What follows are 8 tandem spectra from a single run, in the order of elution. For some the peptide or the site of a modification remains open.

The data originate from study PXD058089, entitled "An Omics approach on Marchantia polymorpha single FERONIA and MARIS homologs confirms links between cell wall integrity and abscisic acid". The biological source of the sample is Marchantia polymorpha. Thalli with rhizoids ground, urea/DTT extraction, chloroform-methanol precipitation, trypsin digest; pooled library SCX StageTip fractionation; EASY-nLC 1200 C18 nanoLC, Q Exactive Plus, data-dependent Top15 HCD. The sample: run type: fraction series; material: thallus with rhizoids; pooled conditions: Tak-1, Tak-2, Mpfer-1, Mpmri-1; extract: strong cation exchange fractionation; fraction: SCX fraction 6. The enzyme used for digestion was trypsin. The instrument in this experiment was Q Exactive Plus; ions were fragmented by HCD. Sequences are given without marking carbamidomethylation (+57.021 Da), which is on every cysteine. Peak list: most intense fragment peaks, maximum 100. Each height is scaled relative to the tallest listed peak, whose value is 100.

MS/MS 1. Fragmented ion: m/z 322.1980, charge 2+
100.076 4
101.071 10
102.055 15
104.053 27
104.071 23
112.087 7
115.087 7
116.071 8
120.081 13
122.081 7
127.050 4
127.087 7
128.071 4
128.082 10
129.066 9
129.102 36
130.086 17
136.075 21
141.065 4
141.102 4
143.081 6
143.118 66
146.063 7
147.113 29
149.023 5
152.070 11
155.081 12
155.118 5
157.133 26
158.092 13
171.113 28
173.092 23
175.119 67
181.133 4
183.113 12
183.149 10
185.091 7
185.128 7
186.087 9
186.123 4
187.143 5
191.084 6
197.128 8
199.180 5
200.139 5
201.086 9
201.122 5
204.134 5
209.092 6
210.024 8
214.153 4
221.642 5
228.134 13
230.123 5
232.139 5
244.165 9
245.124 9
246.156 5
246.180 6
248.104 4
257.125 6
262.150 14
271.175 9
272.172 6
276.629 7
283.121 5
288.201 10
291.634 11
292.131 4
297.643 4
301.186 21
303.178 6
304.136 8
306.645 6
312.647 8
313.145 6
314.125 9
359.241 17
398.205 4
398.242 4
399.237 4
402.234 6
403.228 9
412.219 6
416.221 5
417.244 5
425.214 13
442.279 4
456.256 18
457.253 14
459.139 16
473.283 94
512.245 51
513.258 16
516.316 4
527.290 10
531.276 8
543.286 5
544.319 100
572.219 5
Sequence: not identified

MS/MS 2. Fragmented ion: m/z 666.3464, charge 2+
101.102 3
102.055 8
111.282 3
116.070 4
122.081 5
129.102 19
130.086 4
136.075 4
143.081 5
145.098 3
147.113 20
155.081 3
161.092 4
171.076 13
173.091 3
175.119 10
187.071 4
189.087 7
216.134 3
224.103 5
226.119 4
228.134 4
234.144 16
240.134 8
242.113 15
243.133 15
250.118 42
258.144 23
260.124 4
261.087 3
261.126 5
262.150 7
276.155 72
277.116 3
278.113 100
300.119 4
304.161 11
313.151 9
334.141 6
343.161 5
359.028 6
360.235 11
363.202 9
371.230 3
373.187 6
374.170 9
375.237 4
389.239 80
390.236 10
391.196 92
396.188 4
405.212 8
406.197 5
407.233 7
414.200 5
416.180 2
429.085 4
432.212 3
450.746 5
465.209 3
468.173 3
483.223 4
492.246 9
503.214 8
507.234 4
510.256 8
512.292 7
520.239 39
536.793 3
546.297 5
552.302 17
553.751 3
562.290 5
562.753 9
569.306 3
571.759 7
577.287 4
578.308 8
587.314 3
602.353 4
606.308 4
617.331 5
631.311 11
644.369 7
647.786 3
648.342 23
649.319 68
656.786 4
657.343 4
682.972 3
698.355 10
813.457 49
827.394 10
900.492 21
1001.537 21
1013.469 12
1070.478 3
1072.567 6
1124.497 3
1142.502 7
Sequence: ASTATSPVAADGKR 90%
Assignments: 175.119 is y1, 242.113 is b3-H2O, 260.124 is b3, 313.151 is b4-H2O, 360.235 is y3, 407.233 is y8^2, 414.200 is b5-H2O, 432.212 is b5, 450.746 is y9^2, 536.793 is y11^2, 546.297 is y5, 578.308 is y12-H2O^2, 587.314 is y12^2, 617.331 is y6, 657.343 is parent-H2O^2, 813.457 is y8, 900.492 is y9, 1001.537 is y10, 1072.567 is y11

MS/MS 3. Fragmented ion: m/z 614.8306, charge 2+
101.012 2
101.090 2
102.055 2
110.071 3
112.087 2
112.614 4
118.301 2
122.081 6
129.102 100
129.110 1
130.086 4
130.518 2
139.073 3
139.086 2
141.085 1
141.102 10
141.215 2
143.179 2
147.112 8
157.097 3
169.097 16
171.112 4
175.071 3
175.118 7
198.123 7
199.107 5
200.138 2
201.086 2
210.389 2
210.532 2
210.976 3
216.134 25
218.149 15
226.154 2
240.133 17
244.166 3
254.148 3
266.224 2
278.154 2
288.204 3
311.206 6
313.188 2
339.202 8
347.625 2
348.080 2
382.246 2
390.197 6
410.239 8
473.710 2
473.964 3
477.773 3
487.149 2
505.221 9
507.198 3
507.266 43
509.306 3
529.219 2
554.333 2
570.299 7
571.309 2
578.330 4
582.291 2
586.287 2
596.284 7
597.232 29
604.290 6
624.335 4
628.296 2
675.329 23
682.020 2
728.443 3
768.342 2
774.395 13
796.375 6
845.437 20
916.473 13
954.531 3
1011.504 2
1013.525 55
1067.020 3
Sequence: no reliable match

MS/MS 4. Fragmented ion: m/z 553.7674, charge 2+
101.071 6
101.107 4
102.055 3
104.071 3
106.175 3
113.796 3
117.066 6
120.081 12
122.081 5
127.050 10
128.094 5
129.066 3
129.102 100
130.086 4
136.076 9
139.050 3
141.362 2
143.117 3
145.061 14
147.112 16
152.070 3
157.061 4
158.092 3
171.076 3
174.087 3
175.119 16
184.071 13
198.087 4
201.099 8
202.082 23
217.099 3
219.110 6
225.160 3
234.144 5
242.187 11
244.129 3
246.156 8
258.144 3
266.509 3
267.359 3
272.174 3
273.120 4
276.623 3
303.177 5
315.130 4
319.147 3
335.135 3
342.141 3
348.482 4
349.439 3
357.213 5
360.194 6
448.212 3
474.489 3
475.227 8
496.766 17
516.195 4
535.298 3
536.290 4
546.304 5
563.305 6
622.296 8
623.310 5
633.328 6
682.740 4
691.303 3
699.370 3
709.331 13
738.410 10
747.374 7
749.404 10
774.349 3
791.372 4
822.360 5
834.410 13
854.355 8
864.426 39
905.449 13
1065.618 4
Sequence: SNASNSWGGVK 90%
Assignments: 101.107 is imm(K), 129.102 is y1-H2O, 130.086 is y1-NH3, 147.112 is y1, 174.087 is a2, 184.071 is b2-H2O, 202.082 is b2, 273.120 is b3, 342.141 is b4-H2O, 546.304 is y5, 633.328 is y6, 747.374 is y7, 834.410 is y8, 905.449 is y9

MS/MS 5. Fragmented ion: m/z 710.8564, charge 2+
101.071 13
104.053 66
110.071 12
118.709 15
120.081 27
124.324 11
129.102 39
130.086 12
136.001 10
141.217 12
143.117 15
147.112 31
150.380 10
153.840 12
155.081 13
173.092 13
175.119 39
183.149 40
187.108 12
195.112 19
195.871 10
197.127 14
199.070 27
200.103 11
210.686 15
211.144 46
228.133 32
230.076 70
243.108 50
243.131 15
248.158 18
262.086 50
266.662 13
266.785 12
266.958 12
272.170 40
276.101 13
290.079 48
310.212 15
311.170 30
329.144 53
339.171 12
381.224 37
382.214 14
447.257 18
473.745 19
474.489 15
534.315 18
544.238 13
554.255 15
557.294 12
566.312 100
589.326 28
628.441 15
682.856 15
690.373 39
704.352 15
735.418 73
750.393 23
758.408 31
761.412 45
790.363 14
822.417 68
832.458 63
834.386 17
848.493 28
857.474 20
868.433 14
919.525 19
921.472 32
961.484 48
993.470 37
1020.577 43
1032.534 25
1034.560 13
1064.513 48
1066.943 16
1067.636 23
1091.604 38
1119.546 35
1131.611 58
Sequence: LGMSAEAATAAAQTK 99%
Assignments: 101.071 is imm(Q), 104.053 is imm(M), 129.102 is y1-H2O, 130.086 is y1-NH3, 143.117 is a2, 147.112 is y1, 248.158 is y2, 447.257 is y4, 589.326 is y6, 690.373 is y7, 761.412 is y8, 832.458 is y9, 961.484 is y10, 1032.534 is y11, 1119.546 is y12
Probably mixed in: NDVATALPVSAPHK (2+), giving 230.076 is b2, 329.144 is b3, 381.224 is y3, 848.493 is y8, 919.525 is y9, 1020.577 is y10

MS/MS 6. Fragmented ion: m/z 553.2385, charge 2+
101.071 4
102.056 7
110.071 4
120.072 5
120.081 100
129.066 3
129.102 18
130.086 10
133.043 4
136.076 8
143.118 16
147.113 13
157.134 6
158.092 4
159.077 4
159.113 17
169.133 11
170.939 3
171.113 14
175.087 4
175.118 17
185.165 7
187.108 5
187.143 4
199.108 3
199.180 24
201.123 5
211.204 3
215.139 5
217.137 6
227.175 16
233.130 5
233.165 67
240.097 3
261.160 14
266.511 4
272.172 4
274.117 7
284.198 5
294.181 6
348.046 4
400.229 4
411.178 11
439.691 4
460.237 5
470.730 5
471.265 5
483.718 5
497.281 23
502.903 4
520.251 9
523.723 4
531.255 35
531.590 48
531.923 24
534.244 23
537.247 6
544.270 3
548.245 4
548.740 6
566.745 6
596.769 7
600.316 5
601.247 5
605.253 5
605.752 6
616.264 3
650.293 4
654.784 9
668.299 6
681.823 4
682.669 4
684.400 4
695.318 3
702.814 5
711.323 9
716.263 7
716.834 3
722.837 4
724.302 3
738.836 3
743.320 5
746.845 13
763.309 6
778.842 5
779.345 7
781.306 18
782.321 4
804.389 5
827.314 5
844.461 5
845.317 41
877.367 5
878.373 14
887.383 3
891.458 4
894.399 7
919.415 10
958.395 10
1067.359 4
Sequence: FLEDM[Oxidation]CFK 95%
Assignments: 102.056 is imm(E), 120.081 is imm(F), 129.102 is y1-H2O, 130.086 is y1-NH3, 133.043 is imm(C(cam)), 147.113 is y1, 233.165 is a2, 261.160 is b2, 294.181 is y2, 537.247 is y4-CH4SO, 601.247 is y4, 845.317 is y6, 894.399 is y7-CH4SO, 958.395 is y7

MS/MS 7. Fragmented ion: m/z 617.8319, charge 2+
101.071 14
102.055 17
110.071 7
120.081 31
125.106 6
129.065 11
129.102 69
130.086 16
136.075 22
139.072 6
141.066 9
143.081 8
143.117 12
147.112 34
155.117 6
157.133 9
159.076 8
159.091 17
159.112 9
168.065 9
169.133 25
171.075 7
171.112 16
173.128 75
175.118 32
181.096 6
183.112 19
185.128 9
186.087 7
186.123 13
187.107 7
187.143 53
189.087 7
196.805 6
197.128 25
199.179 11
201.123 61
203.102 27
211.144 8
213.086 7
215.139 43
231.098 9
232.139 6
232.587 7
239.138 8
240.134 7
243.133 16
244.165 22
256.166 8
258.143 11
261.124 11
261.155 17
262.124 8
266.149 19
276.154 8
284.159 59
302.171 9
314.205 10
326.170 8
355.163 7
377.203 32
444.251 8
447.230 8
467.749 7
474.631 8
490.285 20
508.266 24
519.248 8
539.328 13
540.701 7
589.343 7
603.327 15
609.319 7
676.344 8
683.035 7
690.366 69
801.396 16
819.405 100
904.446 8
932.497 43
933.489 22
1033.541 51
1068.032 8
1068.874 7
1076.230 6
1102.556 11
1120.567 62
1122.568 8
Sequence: ISTLEAELTEK with an M+1 precursor 90%
Assignments: 102.055 is imm(E), 129.102 is y1-H2O, 130.086 is y1-NH3, 147.112 is y1, 171.075 is ST-H2O internal, 173.128 is a2, 183.112 is b2-H2O, 187.143 is TL-CO internal, 189.087 is ST internal, 197.128 is TL-H2O internal, 201.123 is b2, 203.102 is TE-CO internal, 213.086 is TE-H2O internal, 215.139 is TL internal, 231.098 is TE internal, 243.133 is LE internal, 258.143 is y2-H2O, 276.154 is y2, 284.159 is b3-H2O, 302.171 is b3, 377.203 is y3, 490.285 is y4, 508.266 is y9-H2O^2, 690.366 is y6, 801.396 is y7-H2O, 819.405 is y7, 932.497 is y8, 1033.541 is y9, 1102.556 is y10-H2O, 1120.567 is y10

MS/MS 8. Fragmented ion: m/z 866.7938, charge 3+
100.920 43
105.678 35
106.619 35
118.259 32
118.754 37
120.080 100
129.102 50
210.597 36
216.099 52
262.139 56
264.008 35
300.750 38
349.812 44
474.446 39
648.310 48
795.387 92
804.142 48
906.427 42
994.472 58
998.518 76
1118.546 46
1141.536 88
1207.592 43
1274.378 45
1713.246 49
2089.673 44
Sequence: unidentified